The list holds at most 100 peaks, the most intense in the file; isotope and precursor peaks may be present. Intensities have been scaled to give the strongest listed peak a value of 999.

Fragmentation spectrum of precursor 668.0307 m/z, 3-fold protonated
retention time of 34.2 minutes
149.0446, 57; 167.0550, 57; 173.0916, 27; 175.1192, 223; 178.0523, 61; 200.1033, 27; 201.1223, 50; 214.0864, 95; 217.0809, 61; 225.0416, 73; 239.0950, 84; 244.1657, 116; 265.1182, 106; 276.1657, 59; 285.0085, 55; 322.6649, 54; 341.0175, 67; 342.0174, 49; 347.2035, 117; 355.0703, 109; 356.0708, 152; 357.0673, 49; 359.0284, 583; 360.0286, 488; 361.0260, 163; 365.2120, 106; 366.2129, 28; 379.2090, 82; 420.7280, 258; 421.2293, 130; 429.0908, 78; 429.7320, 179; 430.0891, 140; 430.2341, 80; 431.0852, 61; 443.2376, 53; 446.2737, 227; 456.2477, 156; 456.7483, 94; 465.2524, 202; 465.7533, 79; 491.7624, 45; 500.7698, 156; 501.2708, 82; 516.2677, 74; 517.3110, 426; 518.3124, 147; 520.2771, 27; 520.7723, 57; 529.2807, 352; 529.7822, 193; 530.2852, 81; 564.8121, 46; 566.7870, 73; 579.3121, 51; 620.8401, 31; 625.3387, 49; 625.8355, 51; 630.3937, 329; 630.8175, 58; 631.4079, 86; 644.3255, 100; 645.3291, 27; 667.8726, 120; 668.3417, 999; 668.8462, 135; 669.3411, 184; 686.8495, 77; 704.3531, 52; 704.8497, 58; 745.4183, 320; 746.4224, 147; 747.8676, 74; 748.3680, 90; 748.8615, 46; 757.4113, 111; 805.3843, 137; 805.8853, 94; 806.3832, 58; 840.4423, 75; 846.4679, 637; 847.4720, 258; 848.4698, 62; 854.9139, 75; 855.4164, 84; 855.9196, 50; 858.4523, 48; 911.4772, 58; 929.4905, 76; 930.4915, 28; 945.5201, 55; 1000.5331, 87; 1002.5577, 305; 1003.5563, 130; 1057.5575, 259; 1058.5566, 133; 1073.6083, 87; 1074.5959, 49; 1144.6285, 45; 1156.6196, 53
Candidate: AGIHHQLTAAGVTDIAVATR 0.99
Modified residues: none
Share of listed intensity explained: 56%
Bond coverage: 16 of 19
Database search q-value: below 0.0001
Organism: Frankia alni
Neutral mass: 2001.070 Da
Peaks accounted for: int. TA 173.0916, y1+ 175.1192, int. AAG 200.1033, int. VT 201.1223, int. TD 217.0809, y2+ 276.1657, b6++ 322.6649, y3+ 347.2035, b4+ 379.2090, b8-H2O++ 420.7280, b8-H2O++ isotope 421.2293, b8++ 429.7320, b8++ isotope 430.2341, y4+ 446.2737, b9-H2O++ 456.2477, b9-H2O++ isotope 456.7483, b9++ 465.2524, b9++ isotope 465.7533, b10-H2O++ 491.7624, b10++ 500.7698, b10++ isotope 501.2708, b5+ 516.2677, y5+ 517.3110, y5+ isotope 518.3124, b11-H2O++ 520.2771, b11-NH3++ 520.7723, b11++ 529.2807, b11++ isotope 529.7822, b11++ 2nd isotope 530.2852, y6+ 630.3937, b6+ 644.3255, b6+ isotope 645.3291, b14++ 686.8495, y7+ 745.4183, y7+ isotope 746.4224, b7+ 757.4113, b8-H2O+ 840.4423, y8+ 846.4679, y8+ isotope 847.4720, y8+ 2nd isotope 848.4698, b8+ 858.4523, b9-H2O+ 911.4772, b9+ 929.4905, b9+ isotope 930.4915, b10+ 1000.5331, y10+ 1002.5577, y10+ isotope 1003.5563, b11+ 1057.5575, b11+ isotope 1058.5566, y11+ 1073.6083, y12+ 1144.6285, b12+ 1156.6196

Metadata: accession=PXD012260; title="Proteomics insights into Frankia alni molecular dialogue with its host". Organism: Frankia alni ACN14a. Experimental condition: strain: ACN14a. Protease used: trypsin. What were the spectra measured on? Q Exactive.